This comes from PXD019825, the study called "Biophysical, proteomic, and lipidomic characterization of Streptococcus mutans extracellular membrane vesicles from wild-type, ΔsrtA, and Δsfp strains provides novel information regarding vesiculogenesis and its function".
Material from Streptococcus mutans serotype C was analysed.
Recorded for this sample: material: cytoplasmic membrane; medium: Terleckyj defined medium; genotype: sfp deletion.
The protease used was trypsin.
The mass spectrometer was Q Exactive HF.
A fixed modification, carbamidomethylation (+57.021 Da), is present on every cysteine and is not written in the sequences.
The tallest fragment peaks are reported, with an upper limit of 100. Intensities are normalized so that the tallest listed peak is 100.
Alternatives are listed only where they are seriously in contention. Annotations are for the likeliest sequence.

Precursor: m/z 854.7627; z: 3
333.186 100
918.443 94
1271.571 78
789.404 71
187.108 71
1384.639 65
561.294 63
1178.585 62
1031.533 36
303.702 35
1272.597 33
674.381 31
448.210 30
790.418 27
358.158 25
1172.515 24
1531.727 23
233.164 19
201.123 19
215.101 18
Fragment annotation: y3 333.186, y4 448.210, y5 561.294, y6 674.381, y7 789.404, y8 918.443, y9 1031.533, y10 1178.585, b2 215.101, b10 1172.515, b11 1271.571, b12 1384.639, b13 1531.727, a2 187.108, internal IED 358.158
Possible identities:
1. DVDTNIENRDVIFIEDIIDTGR (very strong, 99%)
Explained intensity: 86%; Cleavages seen: 11 of 21; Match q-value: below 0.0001; Source protein: Hypoxanthine-guanine phosphoribosyltransferase (hpt, Q8DWM8); Organism: Streptococcus mutans; Precursor neutral mass: 2561.266 Da